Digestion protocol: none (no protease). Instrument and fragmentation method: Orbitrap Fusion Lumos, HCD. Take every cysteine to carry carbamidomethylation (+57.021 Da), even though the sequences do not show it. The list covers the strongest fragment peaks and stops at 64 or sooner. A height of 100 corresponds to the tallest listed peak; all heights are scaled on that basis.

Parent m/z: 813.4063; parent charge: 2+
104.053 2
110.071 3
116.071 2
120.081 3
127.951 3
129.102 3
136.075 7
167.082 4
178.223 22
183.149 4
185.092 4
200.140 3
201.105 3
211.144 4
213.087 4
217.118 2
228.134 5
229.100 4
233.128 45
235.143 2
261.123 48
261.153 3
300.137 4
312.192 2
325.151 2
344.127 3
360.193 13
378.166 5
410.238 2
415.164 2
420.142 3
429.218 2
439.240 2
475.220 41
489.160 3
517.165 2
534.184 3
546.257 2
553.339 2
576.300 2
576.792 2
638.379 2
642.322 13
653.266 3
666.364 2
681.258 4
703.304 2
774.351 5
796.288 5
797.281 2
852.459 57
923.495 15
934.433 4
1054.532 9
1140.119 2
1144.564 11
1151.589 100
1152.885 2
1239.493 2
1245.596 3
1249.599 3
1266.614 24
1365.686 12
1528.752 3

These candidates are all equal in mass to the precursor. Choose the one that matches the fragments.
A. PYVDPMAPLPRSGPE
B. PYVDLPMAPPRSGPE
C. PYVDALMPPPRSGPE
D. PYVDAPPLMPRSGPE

Option A: PYVDPMAPLPRSGPE. How many b and y ions match? 13 for A, 9 for B, 10 for C and 10 for D.

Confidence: high
Peak labels: 642.322 -> y6, 852.459 -> y8 +PL, 923.495 -> y9 +A, 1054.532 -> y10 +M, 1151.589 -> y11 +P, 576.300 -> y11++, 1266.614 -> y12 +D, 1365.686 -> y13 +V, 1528.752 -> y14 +Y, 261.123 -> b2 +PY, 360.193 -> b3 +V, 475.220 -> b4 +D, 774.351 -> b7 +PMA, 1249.599 -> y12-NH3, 233.128 -> a2, 183.149 -> int PL-CO, 185.092 -> int DP-CO, 201.105 -> int PM-CO, 211.144 -> int PL, 213.087 -> int DP, 229.100 -> int PM, 300.137 -> int PMA, 344.127 -> int DPM, 378.166 -> int YVD, 415.164 -> int DPMA, 104.053 -> immonium M, 136.075 -> immonium Y